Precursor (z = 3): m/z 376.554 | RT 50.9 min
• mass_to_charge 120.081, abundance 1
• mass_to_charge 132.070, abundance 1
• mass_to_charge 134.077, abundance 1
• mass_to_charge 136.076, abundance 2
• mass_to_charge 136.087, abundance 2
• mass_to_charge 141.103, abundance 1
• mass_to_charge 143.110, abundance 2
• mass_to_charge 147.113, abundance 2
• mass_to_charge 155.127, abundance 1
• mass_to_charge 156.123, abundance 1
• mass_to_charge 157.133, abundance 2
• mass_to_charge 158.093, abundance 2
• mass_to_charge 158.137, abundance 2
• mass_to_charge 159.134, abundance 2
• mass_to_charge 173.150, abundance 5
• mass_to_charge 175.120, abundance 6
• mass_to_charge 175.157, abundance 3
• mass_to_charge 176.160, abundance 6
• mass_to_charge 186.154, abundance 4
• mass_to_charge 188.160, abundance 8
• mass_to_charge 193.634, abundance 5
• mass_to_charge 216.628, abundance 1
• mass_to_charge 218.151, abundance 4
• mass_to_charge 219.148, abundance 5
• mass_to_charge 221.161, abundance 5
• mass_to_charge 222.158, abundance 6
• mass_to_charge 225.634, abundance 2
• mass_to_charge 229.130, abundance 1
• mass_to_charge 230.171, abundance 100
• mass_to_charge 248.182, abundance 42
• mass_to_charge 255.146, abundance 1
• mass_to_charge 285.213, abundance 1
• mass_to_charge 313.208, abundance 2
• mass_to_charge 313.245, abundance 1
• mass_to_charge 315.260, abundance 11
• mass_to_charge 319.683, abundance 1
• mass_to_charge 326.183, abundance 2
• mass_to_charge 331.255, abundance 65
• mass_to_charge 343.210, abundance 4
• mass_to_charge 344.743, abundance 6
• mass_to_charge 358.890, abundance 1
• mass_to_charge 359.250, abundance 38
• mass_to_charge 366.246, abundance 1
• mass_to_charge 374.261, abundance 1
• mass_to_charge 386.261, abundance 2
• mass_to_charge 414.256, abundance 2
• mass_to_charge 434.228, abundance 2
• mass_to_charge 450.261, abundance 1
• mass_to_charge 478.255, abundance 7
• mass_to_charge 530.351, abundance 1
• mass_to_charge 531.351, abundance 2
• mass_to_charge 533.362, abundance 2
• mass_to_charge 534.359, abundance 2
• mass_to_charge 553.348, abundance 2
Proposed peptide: [+229.1629]-M[+15.9949]TPPLPAR, high, 90%
Modified residues: a TMT 6/10/11-plex tag on the N-terminus and oxidation on M1
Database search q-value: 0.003
Protein match: Glial fibrillary acidic protein (Gfap, P03995)
Observed mass: 1126.640 Da
Residues the ladder does not order: M1-T2, P4-L5, P6-A7
Labelled peaks:
- y1-NH3, 158.09
- y1, 175.12
- y2-NH3, 229.13
- cleaved tag, 230.17
- y3-NH3, 326.18
- y3, 343.21
- b2-CH4SO, 414.26
- a2, 450.26
- b2, 478.26
- y5, 553.35

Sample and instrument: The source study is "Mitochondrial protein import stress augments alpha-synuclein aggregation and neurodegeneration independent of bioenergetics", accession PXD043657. Species of origin: Mus musculus. Sample details: material: spinal cord, Triton X-100 insoluble fraction; extract: 0.5% Triton X-100 insoluble fraction. Digestion of the proteins employed trypsin. MS/MS acquired on Orbitrap Fusion Lumos.